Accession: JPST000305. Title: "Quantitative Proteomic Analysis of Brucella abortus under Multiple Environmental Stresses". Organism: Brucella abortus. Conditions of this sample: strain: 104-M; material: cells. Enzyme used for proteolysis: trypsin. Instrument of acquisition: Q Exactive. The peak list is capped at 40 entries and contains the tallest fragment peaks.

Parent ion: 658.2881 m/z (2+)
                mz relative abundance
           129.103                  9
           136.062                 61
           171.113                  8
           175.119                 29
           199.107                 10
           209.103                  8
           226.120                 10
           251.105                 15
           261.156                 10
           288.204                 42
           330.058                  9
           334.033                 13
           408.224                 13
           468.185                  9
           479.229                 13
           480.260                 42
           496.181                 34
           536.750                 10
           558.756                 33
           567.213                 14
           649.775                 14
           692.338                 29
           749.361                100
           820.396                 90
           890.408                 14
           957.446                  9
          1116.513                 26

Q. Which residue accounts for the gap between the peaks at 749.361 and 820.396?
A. The residue matching the gap of 71.035 is alanine (A), residue mass 71.037.

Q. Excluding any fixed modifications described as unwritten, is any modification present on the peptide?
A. No, nothing to report.

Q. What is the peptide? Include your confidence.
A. NEDHAGPDFSAR
Confidence in the match: 99%

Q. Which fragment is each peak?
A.
y1 +R: 175.119
y4 +FSA: 480.260
y6 +PD: 692.338
y7 +G: 749.361
y8 +A: 820.396
y9 +H: 957.446
y9^2+: 479.229
y10^2+ +D: 536.750
b4: 496.181
b5 +A: 567.213
a4: 468.185
prec-NH3^2+: 649.775
int HA: 209.103
int AGP: 226.120